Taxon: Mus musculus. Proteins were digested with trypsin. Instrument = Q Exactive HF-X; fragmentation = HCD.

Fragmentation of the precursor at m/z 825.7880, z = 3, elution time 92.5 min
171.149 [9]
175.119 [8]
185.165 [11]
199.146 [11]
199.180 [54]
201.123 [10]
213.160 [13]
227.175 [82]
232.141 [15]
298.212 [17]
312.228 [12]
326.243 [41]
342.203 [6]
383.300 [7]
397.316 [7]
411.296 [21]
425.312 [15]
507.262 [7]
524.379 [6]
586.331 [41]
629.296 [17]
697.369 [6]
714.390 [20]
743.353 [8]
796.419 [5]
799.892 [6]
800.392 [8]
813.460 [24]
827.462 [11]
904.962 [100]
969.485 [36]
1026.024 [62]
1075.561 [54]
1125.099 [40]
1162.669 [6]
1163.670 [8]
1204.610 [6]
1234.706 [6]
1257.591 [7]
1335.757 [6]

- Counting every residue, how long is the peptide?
  21 residues long.

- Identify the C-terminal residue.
  R, arginine.

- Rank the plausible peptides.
  ILVVIEPLLIDEDYYARVEGR
ID confidence: 99%
Runners-up: nothing close

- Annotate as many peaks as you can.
  - y_1, 175.119
- internal-LV-CO, 185.165
- a_2, 199.180
- internal-LV, 213.160
- b_2, 227.175
- y_2, 232.141
- internal-LVV, 312.228
- b_3, 326.243
- internal-VIE, 342.203
- a_4, 397.316
- b_4, 425.312
- y_8²⁺, 507.262
- y_10²⁺, 629.296
- y_12²⁺, 743.353
- y_13²⁺, 799.892
- y_13²⁺ 13C, 800.392
- y_15²⁺, 904.962
- y_16²⁺, 969.485
- y_17²⁺, 1026.024
- y_18²⁺, 1075.561
- y_19²⁺, 1125.099
- y_10, 1257.591